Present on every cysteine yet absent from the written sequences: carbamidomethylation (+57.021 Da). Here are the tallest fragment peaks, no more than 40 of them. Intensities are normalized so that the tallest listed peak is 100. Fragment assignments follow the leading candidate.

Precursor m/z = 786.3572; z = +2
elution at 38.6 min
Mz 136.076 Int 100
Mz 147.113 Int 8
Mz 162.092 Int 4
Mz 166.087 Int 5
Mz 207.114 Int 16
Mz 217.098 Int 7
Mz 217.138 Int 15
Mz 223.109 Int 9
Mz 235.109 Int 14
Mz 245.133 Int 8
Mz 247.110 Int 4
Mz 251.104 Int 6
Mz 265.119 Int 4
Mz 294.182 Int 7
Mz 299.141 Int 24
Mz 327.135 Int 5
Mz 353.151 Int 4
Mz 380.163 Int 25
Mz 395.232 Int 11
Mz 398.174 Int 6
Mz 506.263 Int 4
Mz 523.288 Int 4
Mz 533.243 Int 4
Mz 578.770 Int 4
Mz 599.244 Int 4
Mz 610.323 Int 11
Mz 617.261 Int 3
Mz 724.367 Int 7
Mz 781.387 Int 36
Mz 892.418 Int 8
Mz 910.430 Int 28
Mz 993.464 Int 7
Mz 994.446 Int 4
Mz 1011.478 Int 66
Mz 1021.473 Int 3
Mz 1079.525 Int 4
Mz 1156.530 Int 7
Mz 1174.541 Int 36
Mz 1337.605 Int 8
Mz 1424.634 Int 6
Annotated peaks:
m/z 136.076: immonium Y
m/z 147.113: y1
m/z 207.114: a2
m/z 217.098: b2-H2O
m/z 223.109: SY-CO internal
m/z 235.109: b2
m/z 247.110: YT-H2O internal
m/z 251.104: SY internal
m/z 265.119: YT internal
m/z 294.182: y2
m/z 299.141: YY-CO internal
m/z 327.135: YY internal
m/z 380.163: b3-H2O
m/z 395.232: y3
m/z 398.174: b3
m/z 506.263: y4-NH3
m/z 523.288: y4
m/z 578.770: y10-H2O++
m/z 610.323: y5
m/z 724.367: y6
m/z 781.387: y7
m/z 892.418: y8-H2O
m/z 910.430: y8
m/z 993.464: y9-H2O
m/z 994.446: y9-NH3
m/z 1011.478: y9
m/z 1156.530: y10-H2O
m/z 1174.541: y10
m/z 1337.605: y11
m/z 1424.634: y12
Proposed peptide: FSYYTEGNSQTFK
Estimated probability: 0.99
Modifications: none
Bond coverage: 12 of 12
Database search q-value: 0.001
Stretches of unproven order: none

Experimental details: The sample: organism: Colpophyllia natans; material: coral nubbin (tissue with skeleton). The protein sample was treated with trypsin for digestion. Note that the instrument was Orbitrap Fusion Lumos.